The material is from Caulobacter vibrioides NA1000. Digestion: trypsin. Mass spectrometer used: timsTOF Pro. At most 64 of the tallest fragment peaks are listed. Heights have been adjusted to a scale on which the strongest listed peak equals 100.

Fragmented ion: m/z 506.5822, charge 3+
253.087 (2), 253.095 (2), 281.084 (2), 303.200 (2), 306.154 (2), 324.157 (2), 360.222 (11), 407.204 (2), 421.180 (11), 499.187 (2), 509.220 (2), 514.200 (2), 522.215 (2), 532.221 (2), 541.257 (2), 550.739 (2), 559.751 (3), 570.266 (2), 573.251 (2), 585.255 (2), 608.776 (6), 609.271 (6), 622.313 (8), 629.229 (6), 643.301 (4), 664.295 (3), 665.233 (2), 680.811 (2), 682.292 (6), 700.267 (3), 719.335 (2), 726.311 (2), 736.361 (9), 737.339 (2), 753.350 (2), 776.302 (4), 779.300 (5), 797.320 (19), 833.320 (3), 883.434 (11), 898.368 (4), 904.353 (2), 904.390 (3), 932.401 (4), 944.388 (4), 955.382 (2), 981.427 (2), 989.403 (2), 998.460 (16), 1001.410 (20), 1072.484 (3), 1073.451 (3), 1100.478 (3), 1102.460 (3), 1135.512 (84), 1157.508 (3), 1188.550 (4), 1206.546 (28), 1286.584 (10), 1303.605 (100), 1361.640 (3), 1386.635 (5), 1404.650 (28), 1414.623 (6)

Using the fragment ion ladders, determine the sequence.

The precursor, m/z 506.5822 with charge state 3+, has neutral mass 1516.725 Da.

Take water plus a proton (19.018) as the start and read the y series from the C-terminus:
y? 303.200: +284.182 = possibly K + R
y? 360.222: +57.022 = G
y? 622.313: +262.091 = possibly D + F, or M + M
y? 736.361: +114.048 = N
y? 883.434: +147.073 = F
y? 998.460: +115.026 = D
y? 1135.512: +137.052 = H
y? 1206.546: +71.034 = A
y? 1303.605: +97.059 = P
y? 1404.650: +101.045 = T
From the last y ion to the whole peptide (MH+): 113.08 = L/I

These steps get as far as LTPAHDFN(262.091 Da)G(284.182 Da), leaving the gaps open. Leu and Ile weigh the same, so both are written L.

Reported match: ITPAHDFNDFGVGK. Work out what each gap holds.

The gap of 262.091 is DF, calculated 262.095.
The gap of 284.182 is VGK, calculated 284.185.
The whole peptide comes to 1516.731 Da, against 1516.725 measured.

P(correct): 0.99
Annotation:
y12: 1303.605
y10: 1135.512
y11: 1206.546
y13: 1404.650
y9: 998.460
y4: 360.222
internal PAHD: 421.180
y8: 883.434
y12-17: 1286.584
y7: 736.361
y6: 622.313
internal PAHDFN: 682.292
y13-18: 1386.635
y12-18^2+: 643.301
y11-18: 1188.550
y10-17^2+: 559.751
internal TPAH: 407.204
y9-17: 981.427
y7-17: 719.335
internal PAH: 306.154
internal HDFN: 514.200
y3: 303.200